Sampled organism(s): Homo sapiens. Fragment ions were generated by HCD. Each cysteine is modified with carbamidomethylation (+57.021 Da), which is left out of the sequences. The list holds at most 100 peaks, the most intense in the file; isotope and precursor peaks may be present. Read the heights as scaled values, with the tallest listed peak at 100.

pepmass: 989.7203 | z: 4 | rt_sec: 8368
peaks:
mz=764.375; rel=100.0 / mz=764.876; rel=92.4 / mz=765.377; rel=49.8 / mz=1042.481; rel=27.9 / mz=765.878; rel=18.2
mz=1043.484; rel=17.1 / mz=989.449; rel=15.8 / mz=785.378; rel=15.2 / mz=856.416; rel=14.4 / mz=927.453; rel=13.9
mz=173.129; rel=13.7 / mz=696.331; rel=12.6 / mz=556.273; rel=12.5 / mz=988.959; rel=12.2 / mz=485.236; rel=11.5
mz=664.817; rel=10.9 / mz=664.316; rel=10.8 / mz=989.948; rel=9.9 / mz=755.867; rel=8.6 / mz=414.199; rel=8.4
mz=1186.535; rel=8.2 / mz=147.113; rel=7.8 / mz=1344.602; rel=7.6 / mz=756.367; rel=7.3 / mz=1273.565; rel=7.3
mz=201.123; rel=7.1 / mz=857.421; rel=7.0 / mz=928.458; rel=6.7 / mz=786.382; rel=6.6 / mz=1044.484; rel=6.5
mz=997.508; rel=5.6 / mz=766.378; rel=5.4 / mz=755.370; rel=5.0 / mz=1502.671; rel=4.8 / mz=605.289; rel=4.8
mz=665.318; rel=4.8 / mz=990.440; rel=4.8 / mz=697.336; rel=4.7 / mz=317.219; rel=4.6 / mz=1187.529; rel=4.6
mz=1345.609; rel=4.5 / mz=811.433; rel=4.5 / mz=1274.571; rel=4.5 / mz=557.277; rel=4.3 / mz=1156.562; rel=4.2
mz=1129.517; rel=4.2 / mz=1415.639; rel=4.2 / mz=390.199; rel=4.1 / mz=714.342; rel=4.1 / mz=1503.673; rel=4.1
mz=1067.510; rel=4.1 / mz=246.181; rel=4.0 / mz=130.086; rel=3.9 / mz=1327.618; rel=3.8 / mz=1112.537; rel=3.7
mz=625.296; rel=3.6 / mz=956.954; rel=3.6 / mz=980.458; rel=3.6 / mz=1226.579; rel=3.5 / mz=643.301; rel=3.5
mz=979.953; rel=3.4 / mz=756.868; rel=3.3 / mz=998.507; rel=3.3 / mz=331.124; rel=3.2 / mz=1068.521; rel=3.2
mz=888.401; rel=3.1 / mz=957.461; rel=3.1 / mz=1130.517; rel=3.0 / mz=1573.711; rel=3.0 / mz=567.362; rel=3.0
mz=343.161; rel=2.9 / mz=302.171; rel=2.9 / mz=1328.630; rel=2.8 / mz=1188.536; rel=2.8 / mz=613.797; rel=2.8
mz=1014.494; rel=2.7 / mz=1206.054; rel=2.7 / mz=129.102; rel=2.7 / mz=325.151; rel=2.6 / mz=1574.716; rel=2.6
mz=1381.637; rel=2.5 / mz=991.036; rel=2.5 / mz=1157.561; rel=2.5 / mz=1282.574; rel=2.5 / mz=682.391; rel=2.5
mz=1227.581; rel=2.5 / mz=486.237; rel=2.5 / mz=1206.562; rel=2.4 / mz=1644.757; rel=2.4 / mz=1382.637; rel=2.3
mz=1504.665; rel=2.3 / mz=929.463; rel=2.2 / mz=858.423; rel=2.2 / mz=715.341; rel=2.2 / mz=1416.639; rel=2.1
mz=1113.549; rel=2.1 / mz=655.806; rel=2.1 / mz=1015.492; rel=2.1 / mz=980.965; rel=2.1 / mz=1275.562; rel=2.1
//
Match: (carb)-IWTRNPDDITQEEYGEFYKSLTNDWEDHLAVK 90%
Formula: C177H255N45O59
Monoisotopic mass: 3954.8337 Da
Intensity explained: 52%
Bonds covered: 10 of 31
Order taken from the database: I1-K19, S20-L21, W25-E26, H28-L29
Fragment ions: 129.10 [a1], 130.09 [y1-NH3], 147.11 [y1], 173.13 [SL-CO internal], 201.12 [SL internal], 246.18 [y2], 302.17 [SLT internal], 317.22 [y3], 331.12 [TND internal], 567.36 [y5], 613.80 [y10 2+], 655.81 [y11-NH3 2+], 664.32 [y11 2+], 664.82 [y11 2+ 13C], 665.32 [y11 2+ 13C2], 682.39 [y6], 755.37 [y13-H2O 2+], 755.87 [y13-NH3 2+], 756.37 [y13-NH3 2+ 13C], 756.87 [y13-NH3 2+ 13C2], 764.38 [y13 2+], 764.88 [y13 2+ 13C], 765.38 [y13 2+ 13C2], 765.88 [y13 2+ 13C3], 997.51 [y8], 998.51 [y8 13C], 1067.51 [y18-H2O 2+], 1112.54 [y9], 1113.55 [y9 13C], 1206.05 [b19-H2O 2+], 1206.56 [b19-H2O 2+ 13C], 1226.58 [y10], 1227.58 [y10 13C], 1327.62 [y11], 1328.63 [y11 13C]